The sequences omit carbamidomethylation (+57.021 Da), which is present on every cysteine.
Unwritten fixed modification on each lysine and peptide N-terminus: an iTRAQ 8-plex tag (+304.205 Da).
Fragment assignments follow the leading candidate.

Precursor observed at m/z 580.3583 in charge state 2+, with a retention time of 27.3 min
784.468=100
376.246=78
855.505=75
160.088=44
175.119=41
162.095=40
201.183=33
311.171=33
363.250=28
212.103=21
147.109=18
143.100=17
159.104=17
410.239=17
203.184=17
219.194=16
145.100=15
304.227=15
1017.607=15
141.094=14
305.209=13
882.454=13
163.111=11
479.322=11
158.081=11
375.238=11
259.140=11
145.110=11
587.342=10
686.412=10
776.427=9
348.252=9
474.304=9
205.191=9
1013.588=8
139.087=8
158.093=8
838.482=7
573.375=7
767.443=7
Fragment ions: y1-NH3 = 158.09, y1 = 175.12, y2-NH3 = 259.14, int PNV = 311.17, a1 = 348.25, y3 = 375.24, b1 = 376.25, int PNVV = 410.24, y4 = 474.30, y5 = 573.38, b3 = 587.34, b4 = 686.41, y7-NH3 = 767.44, y7 = 784.47
Plausible peptides:
- APNVVVTR | 99%
Explained intensity: 41%
Backbone bonds with an ion: 5 of 7
Neutral mass: 1158.702 Da

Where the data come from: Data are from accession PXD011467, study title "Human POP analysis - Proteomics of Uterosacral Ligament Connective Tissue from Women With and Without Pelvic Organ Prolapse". Sample origin: Homo sapiens. Recorded for this sample: material: uterosacral ligament connective tissue. Proteins were cut into peptides with trypsin. Instrument of acquisition: Q Exactive.